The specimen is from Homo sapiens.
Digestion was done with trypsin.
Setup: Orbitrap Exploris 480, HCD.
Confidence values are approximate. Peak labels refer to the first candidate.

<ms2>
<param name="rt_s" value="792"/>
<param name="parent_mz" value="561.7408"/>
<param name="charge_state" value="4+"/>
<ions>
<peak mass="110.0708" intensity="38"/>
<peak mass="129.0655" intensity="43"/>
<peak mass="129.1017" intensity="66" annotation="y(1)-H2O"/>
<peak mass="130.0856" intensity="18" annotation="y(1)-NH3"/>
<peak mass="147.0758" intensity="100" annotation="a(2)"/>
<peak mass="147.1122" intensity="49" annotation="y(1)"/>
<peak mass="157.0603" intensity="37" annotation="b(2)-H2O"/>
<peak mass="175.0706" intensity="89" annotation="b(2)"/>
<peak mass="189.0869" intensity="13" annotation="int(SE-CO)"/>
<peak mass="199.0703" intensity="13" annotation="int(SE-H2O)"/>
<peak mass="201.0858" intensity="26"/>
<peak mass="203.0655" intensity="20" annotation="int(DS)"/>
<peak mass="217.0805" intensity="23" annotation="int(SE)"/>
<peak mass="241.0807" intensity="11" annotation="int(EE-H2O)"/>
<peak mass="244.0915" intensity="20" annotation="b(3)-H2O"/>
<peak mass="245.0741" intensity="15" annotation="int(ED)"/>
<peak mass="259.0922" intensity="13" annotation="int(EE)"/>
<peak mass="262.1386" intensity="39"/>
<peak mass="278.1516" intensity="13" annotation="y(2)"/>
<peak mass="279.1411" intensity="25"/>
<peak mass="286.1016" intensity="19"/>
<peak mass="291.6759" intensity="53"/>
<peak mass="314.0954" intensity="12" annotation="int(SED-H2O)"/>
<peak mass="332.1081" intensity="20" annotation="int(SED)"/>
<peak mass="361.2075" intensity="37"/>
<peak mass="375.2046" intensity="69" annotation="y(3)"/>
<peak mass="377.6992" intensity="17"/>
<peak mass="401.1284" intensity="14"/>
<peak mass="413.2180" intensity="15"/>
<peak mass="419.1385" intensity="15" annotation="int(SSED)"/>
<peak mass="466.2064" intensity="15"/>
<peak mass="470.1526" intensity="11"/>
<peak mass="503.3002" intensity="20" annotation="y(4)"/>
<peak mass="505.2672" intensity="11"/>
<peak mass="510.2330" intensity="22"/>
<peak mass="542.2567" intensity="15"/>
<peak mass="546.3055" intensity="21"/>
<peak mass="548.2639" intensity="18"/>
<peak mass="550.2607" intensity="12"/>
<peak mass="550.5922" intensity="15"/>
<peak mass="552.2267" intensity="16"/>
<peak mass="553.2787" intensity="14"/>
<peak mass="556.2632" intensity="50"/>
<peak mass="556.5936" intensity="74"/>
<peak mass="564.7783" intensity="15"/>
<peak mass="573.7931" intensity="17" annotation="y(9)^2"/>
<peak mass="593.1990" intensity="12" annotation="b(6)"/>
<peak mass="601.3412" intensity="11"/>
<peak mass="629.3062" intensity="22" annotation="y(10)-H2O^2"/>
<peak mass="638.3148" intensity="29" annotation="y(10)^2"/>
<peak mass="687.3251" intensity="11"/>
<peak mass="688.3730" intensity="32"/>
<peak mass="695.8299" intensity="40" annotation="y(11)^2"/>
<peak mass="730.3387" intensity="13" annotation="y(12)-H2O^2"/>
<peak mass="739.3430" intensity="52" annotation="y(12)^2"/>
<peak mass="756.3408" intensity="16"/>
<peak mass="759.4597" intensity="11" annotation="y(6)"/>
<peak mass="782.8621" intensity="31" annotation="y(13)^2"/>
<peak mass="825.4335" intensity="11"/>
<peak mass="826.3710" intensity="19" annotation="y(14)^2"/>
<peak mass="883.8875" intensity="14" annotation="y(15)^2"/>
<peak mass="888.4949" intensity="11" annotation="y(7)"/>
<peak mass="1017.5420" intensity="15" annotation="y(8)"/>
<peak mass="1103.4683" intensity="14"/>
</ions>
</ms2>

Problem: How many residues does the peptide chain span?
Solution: It contains 20 residues.

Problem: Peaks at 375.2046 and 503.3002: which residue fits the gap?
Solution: Between the peaks lies a gap of 128.0956, matching lysine (K), for which the residue mass is 128.0950.

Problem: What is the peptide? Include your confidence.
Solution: SSSSEDSSSDEEEEQKKPMK
Posterior probability: 0.99

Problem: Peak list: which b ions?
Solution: b2 and b6.

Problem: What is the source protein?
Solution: Nucleolar and coiled-body phosphoprotein 1 (NOLC1, Q14978), residues 264 to 283.